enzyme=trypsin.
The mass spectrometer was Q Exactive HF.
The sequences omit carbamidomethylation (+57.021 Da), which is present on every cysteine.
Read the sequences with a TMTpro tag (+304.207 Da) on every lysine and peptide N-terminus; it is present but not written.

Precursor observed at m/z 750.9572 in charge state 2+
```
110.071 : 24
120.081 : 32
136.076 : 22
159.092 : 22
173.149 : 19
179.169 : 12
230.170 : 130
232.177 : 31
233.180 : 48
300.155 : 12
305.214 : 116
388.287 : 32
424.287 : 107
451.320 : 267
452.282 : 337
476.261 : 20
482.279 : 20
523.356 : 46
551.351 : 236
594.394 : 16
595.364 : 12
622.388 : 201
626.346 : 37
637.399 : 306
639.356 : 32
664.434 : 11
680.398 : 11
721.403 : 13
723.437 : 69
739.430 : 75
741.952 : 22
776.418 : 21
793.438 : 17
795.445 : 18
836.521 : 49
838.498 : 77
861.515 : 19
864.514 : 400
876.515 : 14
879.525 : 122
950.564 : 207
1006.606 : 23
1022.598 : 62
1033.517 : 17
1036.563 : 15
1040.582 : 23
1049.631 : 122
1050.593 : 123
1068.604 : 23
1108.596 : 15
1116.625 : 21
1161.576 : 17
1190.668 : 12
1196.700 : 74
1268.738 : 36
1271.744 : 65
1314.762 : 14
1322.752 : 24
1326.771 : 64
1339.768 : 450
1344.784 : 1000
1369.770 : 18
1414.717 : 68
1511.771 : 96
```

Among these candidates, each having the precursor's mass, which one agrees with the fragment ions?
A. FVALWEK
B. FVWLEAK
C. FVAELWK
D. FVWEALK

The answer is C. Matched b and y ions stand at 8 for A, 6 for B, 10 for C and 6 for D.

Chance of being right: 98%
Explained peaks:
b5 864.51
b1 452.28
y2 637.40
y1 451.32
b2 551.35
y5 950.56
b3 622.39
b6 1050.59
y4 879.53
y6 1049.63
tag ion 305.21
a1 424.29
a6 1022.60
a5 836.52
a2 523.36
imm. F 120.08
prec-H2O++ 741.95
imm. W 159.09
y4-H2O 861.52
a3 594.39
int. VAE 300.16